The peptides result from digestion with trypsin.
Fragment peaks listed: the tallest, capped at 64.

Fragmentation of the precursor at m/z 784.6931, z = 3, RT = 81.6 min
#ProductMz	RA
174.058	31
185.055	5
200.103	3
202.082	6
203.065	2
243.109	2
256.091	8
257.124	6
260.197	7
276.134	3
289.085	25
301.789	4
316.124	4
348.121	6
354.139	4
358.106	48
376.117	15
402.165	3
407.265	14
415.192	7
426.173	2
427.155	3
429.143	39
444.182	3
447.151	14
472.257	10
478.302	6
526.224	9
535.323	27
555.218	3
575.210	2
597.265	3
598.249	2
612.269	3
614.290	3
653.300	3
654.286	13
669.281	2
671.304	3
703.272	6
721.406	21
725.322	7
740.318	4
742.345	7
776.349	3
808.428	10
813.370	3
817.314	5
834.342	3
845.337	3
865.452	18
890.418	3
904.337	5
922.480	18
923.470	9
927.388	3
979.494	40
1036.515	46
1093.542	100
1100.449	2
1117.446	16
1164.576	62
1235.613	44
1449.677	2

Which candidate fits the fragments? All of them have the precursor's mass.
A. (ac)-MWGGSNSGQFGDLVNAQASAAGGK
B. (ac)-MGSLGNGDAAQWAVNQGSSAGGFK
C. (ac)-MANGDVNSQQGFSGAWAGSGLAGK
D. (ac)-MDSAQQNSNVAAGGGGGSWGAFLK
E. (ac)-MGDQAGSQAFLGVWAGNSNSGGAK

D: (ac)-MDSAQQNSNVAAGGGGGSWGAFLK. The number of matched b and y ions is 1 for A, 2 for B, 1 for C, 22 for D and 2 for E.

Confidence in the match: 99%
Annotated peaks: 174.058 -> b1, 185.055 -> internal-DS-H2O, 200.103 -> internal-AQ, 202.082 -> internal-NS, 203.065 -> internal-DS, 243.109 -> internal-QN, 257.124 -> internal-QQ, 260.197 -> y2, 276.134 -> internal-GAF, 289.085 -> b2, 316.124 -> internal-NSN, 348.121 -> a3, 358.106 -> b3-H2O, 376.117 -> b3, 407.265 -> y3, 415.192 -> internal-SAQQ, 429.143 -> b4-H2O, 444.182 -> internal-QNSN, 447.151 -> b4, 478.302 -> y4, 535.323 -> y5, 575.210 -> b5, 703.272 -> b6, 721.406 -> y6, 808.428 -> y7, 817.314 -> b7, 865.452 -> y8, 904.337 -> b8, 922.480 -> y9, 979.494 -> y10, 1036.515 -> y11, 1093.542 -> y12, 1117.446 -> b10, 1164.576 -> y13, 1235.613 -> y14